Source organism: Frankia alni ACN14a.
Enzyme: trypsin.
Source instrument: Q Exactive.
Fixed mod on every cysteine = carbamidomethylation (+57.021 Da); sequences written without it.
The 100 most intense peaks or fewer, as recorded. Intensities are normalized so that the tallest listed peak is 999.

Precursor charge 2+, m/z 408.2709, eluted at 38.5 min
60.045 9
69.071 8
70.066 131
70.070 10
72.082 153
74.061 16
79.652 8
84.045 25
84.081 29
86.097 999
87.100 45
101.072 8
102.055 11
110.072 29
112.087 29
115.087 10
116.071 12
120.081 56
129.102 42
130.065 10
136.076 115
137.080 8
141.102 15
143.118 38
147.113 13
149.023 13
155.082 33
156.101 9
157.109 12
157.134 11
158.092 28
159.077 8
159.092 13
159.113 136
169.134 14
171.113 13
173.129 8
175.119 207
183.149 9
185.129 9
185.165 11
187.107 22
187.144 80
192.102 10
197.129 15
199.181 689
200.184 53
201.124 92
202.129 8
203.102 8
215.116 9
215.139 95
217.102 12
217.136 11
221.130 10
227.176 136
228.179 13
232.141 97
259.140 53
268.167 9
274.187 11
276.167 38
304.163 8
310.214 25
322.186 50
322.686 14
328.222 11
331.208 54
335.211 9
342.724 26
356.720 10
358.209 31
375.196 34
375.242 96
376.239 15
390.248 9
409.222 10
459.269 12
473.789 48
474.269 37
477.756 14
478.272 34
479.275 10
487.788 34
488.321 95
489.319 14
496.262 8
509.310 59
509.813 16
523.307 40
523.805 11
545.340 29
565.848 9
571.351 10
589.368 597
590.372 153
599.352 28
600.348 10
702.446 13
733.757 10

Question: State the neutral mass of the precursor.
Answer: The neutral mass is 814.527 Da, from (m/z − 1.00728) × 2.

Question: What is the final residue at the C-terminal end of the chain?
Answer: Arginine (R)

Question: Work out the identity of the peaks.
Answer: 72.082 imm(V) | 74.061 imm(T) | 86.097 imm(L/I) | 87.100 imm(L/I) 13C | 112.087 imm(R-NH3) | 157.109 y1-H2O | 158.092 y1-NH3 | 173.129 int VT-CO | 175.119 y1 | 187.144 int IT-CO | 197.129 int IT-H2O | 199.181 a2 | 200.184 a2 13C | 201.124 int VT | 202.129 int VT 13C | 215.139 int IT | 227.176 b2 | 228.179 b2 13C | 259.140 y2-NH3 | 276.167 y2 | 310.214 b3-H2O | 328.222 b3 | 342.724 y6-H2O 2+ | 358.209 y3-NH3 | 488.321 y4 | 489.319 y4 13C | 571.351 y5-H2O | 589.368 y5 | 590.372 y5 13C | 702.446 y6

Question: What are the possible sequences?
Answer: LITLVTR - very strong, 99%

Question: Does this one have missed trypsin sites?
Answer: No missed sites.

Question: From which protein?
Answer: ATP-dependent DNA helicase (uvrD, Q0RRK4), residues 169 to 175.

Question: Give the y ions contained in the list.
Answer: y1, y2, y4, y5 and y6.